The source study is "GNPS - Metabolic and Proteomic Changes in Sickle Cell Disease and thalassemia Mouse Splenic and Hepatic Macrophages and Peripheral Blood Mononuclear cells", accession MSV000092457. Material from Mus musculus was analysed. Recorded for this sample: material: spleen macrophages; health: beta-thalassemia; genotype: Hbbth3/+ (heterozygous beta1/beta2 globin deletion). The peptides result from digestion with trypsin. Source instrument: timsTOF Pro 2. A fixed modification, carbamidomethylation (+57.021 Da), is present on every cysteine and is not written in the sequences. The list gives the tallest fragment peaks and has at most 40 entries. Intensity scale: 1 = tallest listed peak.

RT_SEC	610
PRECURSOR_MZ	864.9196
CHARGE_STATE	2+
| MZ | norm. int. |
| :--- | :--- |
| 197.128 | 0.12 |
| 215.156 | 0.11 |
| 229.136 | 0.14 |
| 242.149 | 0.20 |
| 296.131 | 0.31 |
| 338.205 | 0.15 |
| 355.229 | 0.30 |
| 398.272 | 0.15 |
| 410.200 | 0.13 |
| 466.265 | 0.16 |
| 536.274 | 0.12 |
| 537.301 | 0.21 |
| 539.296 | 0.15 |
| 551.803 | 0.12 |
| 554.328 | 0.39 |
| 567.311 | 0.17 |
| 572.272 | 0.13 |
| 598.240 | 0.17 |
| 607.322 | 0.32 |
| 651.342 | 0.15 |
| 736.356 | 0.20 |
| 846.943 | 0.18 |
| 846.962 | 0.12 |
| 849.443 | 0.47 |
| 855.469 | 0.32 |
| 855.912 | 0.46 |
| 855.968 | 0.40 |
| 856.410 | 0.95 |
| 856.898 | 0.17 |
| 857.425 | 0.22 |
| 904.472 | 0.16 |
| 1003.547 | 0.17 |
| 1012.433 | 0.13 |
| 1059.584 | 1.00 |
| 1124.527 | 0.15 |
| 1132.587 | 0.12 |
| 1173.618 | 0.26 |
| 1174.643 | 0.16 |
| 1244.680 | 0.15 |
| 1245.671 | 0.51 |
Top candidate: HGTCAAQVDALNSEKK
Match probability: 0.90
Modified residues: only the fixed ones
Formula: C70H117N23O26S
Precursor error: -0.8 ppm
Share of listed intensity explained: 24%
Bonds covered: 5 of 15
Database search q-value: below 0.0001
From protein: Ribonuclease T2-B (Rnaset2b, C0HKG6)
Residues: 122-137
Neutral mass: 1727.825 Da
Order not fixed by the main ion series: H1-T3, C4-A6, D9-L11, N12-K16
Peak identities: b3 296.131; b6 598.240; prec-H2O++ 855.912; prec-NH3++ 856.410; y8 904.472; y9 1003.547; b11 1124.527